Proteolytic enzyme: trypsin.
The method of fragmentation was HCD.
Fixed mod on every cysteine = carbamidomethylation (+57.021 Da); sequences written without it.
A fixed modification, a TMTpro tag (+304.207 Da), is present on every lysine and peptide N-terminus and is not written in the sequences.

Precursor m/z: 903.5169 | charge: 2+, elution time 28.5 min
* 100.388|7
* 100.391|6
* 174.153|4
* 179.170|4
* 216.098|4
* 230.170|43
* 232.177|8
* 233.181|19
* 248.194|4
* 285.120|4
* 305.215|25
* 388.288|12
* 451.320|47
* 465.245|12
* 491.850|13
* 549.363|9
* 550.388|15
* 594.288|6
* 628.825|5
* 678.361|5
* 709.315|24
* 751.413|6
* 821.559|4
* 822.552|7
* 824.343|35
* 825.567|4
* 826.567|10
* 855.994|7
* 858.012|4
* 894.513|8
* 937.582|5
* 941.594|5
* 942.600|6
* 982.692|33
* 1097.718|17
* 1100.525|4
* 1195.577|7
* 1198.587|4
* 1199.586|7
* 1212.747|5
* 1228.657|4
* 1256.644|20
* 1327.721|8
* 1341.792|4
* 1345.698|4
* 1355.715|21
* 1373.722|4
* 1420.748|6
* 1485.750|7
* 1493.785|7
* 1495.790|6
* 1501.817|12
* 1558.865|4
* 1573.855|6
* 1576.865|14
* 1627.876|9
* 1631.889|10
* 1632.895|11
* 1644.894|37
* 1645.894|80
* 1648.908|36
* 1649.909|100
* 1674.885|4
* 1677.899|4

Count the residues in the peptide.
The peptide is 7 residues long.

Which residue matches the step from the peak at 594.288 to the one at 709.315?
They sit 115.027 apart, and that matches aspartate (D) (residue mass 115.027).

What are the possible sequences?
CEDDKVK
Confidence in the match: 0.99

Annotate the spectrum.
- 305.215: intact tag
- 451.320: y1
- 465.245: b1
- 549.363: y4++
- 550.388: y2
- 594.288: b2
- 628.825: b5++
- 678.361: b6++
- 709.315: b3
- 824.343: b4
- 894.513: prec-H2O++
- 982.692: y3
- 1097.718: y4
- 1212.747: y5
- 1228.657: a5
- 1256.644: b5
- 1327.721: a6
- 1341.792: y6
- 1355.715: b6

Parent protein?
Protein GOLM2 (GOLM2, Q6P4E1, Homo sapiens), residues 105 to 111.

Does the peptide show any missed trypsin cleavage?
Missed cleavage count: 1; located after K5.

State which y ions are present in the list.
y1, y2, y3, y4, y5 and y6.